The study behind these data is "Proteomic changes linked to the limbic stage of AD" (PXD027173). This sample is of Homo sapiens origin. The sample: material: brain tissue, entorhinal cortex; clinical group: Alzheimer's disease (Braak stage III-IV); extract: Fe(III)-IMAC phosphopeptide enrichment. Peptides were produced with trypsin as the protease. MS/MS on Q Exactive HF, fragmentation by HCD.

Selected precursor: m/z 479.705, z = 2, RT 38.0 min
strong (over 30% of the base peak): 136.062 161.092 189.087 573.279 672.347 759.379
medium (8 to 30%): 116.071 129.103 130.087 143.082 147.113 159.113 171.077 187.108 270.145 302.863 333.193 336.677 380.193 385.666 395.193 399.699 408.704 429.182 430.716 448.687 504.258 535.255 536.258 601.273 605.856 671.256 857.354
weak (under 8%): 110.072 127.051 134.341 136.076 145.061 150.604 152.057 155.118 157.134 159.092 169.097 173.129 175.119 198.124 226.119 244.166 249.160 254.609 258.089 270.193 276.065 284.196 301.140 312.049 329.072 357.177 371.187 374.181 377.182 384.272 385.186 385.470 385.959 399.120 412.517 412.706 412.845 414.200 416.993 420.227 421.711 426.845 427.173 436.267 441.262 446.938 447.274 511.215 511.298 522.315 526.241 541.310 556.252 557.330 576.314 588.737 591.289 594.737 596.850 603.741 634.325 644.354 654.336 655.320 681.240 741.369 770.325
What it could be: {"TSVS[+79.9663]GNWK": 0.99}
Modifications: phosphorylation on S4; Molecular formula: C38H60N11O16P; Calculated mass: 957.3957 Da; Cleavages seen: 6 of 7; Precursor neutral mass: 957.395 Da; Stretches of unproven order: G5-N6
Peaks accounted for: 129.103 = y1-H2O; 130.087 = y1-NH3; 147.113 = y1; 159.092 = Imm-W; 159.113 = int(SV-CO); 161.092 = a2; 169.097 = int(SV-H2O); 171.077 = b2-H2O; 187.108 = int(SV); 189.087 = b2; 270.145 = b3-H2O; 333.193 = y2; 336.677 = y6-H3PO4++; 357.177 = b4-H3PO4; 380.193 = y7-H3PO4++; 385.666 = y6++; 414.200 = b5-H3PO4; 429.182 = y7++; 430.716 = prec-H3PO4++; 504.258 = y4; 573.279 = y5-H3PO4; 671.256 = y5; 672.347 = y6-H3PO4; 759.379 = y7-H3PO4; 770.325 = y6; 857.354 = y7